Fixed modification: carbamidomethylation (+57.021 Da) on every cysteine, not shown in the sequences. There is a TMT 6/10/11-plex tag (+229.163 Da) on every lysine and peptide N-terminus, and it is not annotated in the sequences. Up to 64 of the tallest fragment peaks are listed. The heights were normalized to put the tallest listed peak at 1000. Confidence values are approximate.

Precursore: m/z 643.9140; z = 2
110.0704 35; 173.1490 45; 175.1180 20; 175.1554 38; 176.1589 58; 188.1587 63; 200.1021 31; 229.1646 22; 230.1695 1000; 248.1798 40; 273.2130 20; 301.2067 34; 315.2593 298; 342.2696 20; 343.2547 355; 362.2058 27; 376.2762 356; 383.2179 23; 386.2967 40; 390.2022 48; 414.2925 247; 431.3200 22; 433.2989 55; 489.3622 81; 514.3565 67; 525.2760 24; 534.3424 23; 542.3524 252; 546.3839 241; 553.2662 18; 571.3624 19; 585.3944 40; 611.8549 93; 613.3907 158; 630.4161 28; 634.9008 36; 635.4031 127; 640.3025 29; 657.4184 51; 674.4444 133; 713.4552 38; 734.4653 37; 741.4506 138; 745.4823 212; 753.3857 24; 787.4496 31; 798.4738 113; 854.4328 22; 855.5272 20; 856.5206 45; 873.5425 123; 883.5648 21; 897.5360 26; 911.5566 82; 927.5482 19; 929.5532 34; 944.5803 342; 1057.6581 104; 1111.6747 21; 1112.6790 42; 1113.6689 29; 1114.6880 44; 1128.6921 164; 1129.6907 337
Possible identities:
- IAQAQGLK (firm)
Formula: C52[13C]8H105N13[15N]2O15
Monoisotopic mass: 1285.8124 Da
Intensity explained: 72%
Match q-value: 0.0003
Source protein: Adenosine 5'-monophosphoramidase HINT2 (Hint2, Q9D0S9)
Protein positions: 121-128
Protein's organism: Mus musculus
Order not shown by the fragments: none
Ion assignments:
376.28 → y1
489.36 → y2
546.38 → y3
674.44 → y4
745.48 → y5
873.54 → y6
944.58 → y7
343.25 → b1
414.29 → b2
542.35 → b3
613.39 → b4
741.45 → b5
798.47 → b6
911.56 → b7
657.42 → y4-17
856.52 → y6-17
927.55 → y7-17
315.26 → a1
386.30 → a2
514.36 → a3
585.39 → a4
713.46 → a5
883.56 → a7
635.40 → p-17^2
200.10 → internal-AQ
230.17 → cleaved tag

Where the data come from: Species in the dataset: Homo sapiens and Mus musculus. Sample conditions: method: TMT isobaric labelling, high pH reversed-phase fractionation, nanoLC-MS/MS DDA; fraction: fraction 3. Protease for the digest: trypsin. Fragmentation | HCD.